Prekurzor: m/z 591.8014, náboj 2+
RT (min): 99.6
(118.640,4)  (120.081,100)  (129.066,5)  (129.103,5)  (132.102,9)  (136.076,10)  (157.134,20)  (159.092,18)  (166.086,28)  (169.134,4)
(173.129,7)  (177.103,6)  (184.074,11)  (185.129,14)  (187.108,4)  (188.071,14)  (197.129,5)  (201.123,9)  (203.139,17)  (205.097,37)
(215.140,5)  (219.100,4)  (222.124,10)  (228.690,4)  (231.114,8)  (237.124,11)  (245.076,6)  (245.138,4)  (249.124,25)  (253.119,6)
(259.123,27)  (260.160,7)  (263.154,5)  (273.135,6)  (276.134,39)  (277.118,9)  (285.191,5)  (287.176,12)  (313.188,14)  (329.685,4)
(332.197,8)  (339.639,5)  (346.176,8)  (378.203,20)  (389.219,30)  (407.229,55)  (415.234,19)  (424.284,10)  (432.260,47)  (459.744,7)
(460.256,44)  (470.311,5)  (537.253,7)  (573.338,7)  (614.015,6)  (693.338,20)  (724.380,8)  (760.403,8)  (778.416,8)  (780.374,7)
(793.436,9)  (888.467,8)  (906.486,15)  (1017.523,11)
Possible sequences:
1) FEQKLNWAF | 0.99
Mods: none | Calculated mass: 1181.5869 Da | Mass error: +1.1 ppm | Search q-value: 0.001
Ion assignments:
(118.640,4)(n/a)  (120.081,100)(Imm-F)  (129.066,5)(n/a)  (129.103,5)(n/a)  (132.102,9)(n/a)  (136.076,10)(n/a)  (157.134,20)(n/a)  (159.092,18)(Imm-W)  (166.086,28)(y1)  (169.134,4)(n/a)
(173.129,7)(n/a)  (177.103,6)(n/a)  (184.074,11)(n/a)  (185.129,14)(n/a)  (187.108,4)(n/a)  (188.071,14)(n/a)  (197.129,5)(n/a)  (201.123,9)(n/a)  (203.139,17)(n/a)  (205.097,37)(n/a)
(215.140,5)(n/a)  (219.100,4)(n/a)  (222.124,10)(n/a)  (228.690,4)(n/a)  (231.114,8)(n/a)  (237.124,11)(y2)  (245.076,6)(n/a)  (245.138,4)(n/a)  (249.124,25)(a2)  (253.119,6)(n/a)
(259.123,27)(n/a)  (260.160,7)(n/a)  (263.154,5)(n/a)  (273.135,6)(n/a)  (276.134,39)(n/a)  (277.118,9)(b2)  (285.191,5)(n/a)  (287.176,12)(n/a)  (313.188,14)(n/a)  (329.685,4)(n/a)
(332.197,8)(n/a)  (339.639,5)(n/a)  (346.176,8)(n/a)  (378.203,20)(n/a)  (389.219,30)(n/a)  (407.229,55)(n/a)  (415.234,19)(n/a)  (424.284,10)(n/a)  (432.260,47)(n/a)  (459.744,7)(n/a)
(460.256,44)(n/a)  (470.311,5)(n/a)  (537.253,7)(y4)  (573.338,7)(n/a)  (614.015,6)(n/a)  (693.338,20)(n/a)  (724.380,8)(n/a)  (760.403,8)(b6)  (778.416,8)(y6)  (780.374,7)(n/a)
(793.436,9)(n/a)  (888.467,8)(n/a)  (906.486,15)(y7)  (1017.523,11)(b8)

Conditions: Organism(s): Homo sapiens. Recorded for this sample: material: primary tumor tissue (large intestine); clinical group: colorectal adenocarcinoma; extract: HLA class I peptides (W6/32 immunoprecipitation). Prep note: protease digestion skipped. What were the spectra measured on? Orbitrap Ascend.